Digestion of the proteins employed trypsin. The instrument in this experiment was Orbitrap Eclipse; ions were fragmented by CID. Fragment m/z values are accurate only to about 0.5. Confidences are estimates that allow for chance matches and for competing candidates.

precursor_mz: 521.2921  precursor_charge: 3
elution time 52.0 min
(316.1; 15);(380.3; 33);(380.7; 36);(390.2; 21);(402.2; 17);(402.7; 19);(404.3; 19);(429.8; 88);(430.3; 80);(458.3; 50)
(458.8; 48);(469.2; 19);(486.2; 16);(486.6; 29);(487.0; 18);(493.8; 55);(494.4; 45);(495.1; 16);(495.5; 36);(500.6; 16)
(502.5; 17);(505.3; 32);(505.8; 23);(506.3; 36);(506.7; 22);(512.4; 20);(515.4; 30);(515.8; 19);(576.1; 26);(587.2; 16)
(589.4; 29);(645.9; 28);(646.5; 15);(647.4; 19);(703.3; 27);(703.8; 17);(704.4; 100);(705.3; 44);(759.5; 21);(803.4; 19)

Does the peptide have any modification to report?
Yes - a TMTpro tag on the N-terminus.

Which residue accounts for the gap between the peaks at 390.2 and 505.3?
The match is aspartate (D): gap 115.1, residue mass 115.0.

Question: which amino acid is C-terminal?
Arginine, written R.

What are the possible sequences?
[TMTpro]-VQVQVGAADGTGR (confidence 99%)

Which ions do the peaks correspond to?
390.2 y4; 505.3 y5; 647.4 y7; 704.4 y8; 803.4 y9; 402.2 y9²⁺; 515.8 y11²⁺; 404.3 b1; 759.5 b4; 458.3 b6²⁺; 493.8 b7²⁺; 705.3 y8 isotope

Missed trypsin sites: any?
No, none.

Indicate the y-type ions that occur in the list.
y4, y5, y7, y8, y9 and y11.

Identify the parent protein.
Malonyl CoA-acyl carrier protein transacylase (KY5_7337, A0A291QLM9), residues 4245 to 4257.